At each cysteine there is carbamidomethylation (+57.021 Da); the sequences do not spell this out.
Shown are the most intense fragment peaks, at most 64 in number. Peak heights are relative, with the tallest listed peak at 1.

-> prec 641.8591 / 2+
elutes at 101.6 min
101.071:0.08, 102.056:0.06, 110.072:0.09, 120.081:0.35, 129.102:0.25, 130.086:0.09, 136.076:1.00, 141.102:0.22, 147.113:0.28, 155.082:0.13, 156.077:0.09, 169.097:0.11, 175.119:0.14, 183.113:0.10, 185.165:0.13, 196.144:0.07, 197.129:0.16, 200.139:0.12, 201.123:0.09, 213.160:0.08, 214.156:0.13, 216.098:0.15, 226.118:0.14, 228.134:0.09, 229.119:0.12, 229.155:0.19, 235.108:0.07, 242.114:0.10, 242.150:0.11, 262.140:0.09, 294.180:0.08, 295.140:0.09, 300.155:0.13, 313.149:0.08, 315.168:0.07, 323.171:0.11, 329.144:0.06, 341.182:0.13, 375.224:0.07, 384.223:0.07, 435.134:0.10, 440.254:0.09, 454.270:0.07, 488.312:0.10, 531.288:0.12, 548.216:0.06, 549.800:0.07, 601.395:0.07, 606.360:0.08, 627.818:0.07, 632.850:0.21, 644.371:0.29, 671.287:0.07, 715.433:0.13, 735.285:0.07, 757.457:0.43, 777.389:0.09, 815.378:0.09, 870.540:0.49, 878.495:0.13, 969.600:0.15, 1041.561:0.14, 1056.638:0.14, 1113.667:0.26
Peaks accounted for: 101.071: a1, 129.102: y1-18, 130.086: y1-17, 136.076: Y immonium, 147.113: y1, 214.156: a2, 242.150: b2, 262.140: y2, 375.224: y3, 488.312: y4, 601.395: y5, 632.850: precursor-18^2, 715.433: y6, 777.389: b6-18, 878.495: y7, 1041.561: y8
Interpretation: QLYYNLLLDK 99%
Modifications: none | Chemical formula: C61H95N13O17 | Monoisotopic mass: 1281.6969 Da | Precursor mass error: +5.3 ppm | Explained intensity: 32% | Precursor neutral mass: 1281.704 Da | Order taken from the database: Q1-L2

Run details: Enzyme: trypsin. Fragment ions were generated by HCD.